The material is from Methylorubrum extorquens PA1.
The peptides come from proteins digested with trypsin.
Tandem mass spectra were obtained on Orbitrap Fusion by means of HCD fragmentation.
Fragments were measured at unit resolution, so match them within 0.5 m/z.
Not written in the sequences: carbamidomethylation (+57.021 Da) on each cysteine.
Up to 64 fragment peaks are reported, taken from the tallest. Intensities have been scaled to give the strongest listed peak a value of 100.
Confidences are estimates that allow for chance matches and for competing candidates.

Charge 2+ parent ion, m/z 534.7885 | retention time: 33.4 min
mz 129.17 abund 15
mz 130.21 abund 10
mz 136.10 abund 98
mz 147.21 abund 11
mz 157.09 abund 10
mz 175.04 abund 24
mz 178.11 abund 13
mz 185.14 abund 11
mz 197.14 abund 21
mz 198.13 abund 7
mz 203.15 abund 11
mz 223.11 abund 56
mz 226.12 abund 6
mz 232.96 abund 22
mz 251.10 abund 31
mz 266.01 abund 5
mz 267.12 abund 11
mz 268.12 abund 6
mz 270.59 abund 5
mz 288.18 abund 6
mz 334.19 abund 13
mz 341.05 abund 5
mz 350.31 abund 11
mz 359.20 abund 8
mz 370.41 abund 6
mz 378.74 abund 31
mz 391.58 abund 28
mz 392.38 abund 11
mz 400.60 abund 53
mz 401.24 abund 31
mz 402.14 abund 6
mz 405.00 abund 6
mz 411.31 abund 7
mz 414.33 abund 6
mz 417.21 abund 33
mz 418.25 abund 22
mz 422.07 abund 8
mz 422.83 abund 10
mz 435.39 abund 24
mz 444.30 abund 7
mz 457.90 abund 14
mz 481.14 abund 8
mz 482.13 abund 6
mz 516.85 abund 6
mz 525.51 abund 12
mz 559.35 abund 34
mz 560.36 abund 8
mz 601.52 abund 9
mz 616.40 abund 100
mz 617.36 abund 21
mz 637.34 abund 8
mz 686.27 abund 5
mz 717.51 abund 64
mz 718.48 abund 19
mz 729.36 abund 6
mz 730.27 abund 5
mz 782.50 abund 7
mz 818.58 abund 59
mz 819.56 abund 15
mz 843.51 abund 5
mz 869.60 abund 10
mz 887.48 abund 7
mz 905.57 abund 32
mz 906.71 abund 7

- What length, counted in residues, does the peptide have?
  A total of 10 residues.

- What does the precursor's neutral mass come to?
  Evaluating 2 × (m/z − 1.00728) gives 1067.562 Da.

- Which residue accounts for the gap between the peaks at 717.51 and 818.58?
  The spacing of 101.07 matches threonine (T), whose residue mass is 101.05.

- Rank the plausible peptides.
  YSTTGGTILR (confident)

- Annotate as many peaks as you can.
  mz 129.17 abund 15 unknown
mz 130.21 abund 10 unknown
mz 136.10 abund 98 unknown
mz 147.21 abund 11 unknown
mz 157.09 abund 10 y1-H2O
mz 175.04 abund 24 y1
mz 178.11 abund 13 unknown
mz 185.14 abund 11 unknown
mz 197.14 abund 21 unknown
mz 198.13 abund 7 unknown
mz 203.15 abund 11 unknown
mz 223.11 abund 56 a2
mz 226.12 abund 6 unknown
mz 232.96 abund 22 b2-H2O
mz 251.10 abund 31 b2
mz 266.01 abund 5 unknown
mz 267.12 abund 11 unknown
mz 268.12 abund 6 unknown
mz 270.59 abund 5 unknown
mz 288.18 abund 6 y2
mz 334.19 abund 13 b3-H2O
mz 341.05 abund 5 unknown
mz 350.31 abund 11 unknown
mz 359.20 abund 8 y7^2
mz 370.41 abund 6 unknown
mz 378.74 abund 31 unknown
mz 391.58 abund 28 unknown
mz 392.38 abund 11 unknown
mz 400.60 abund 53 unknown
mz 401.24 abund 31 y3
mz 402.14 abund 6 y3 isotope
mz 405.00 abund 6 unknown
mz 411.31 abund 7 unknown
mz 414.33 abund 6 unknown
mz 417.21 abund 33 unknown
mz 418.25 abund 22 unknown
mz 422.07 abund 8 unknown
mz 422.83 abund 10 unknown
mz 435.39 abund 24 unknown
mz 444.30 abund 7 unknown
mz 457.90 abund 14 unknown
mz 481.14 abund 8 unknown
mz 482.13 abund 6 unknown
mz 516.85 abund 6 unknown
mz 525.51 abund 12 unknown
mz 559.35 abund 34 y5
mz 560.36 abund 8 y5 isotope
mz 601.52 abund 9 unknown
mz 616.40 abund 100 y6
mz 617.36 abund 21 y6 isotope
mz 637.34 abund 8 unknown
mz 686.27 abund 5 unknown
mz 717.51 abund 64 y7
mz 718.48 abund 19 y7 isotope
mz 729.36 abund 6 unknown
mz 730.27 abund 5 unknown
mz 782.50 abund 7 unknown
mz 818.58 abund 59 y8
mz 819.56 abund 15 y8 isotope
mz 843.51 abund 5 unknown
mz 869.60 abund 10 unknown
mz 887.48 abund 7 y9-H2O
mz 905.57 abund 32 y9
mz 906.71 abund 7 y9 isotope

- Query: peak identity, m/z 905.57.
  Assignment for m/z 905.57: y9, i.e. the last 9 residues (STTGGTILR), charge 1+.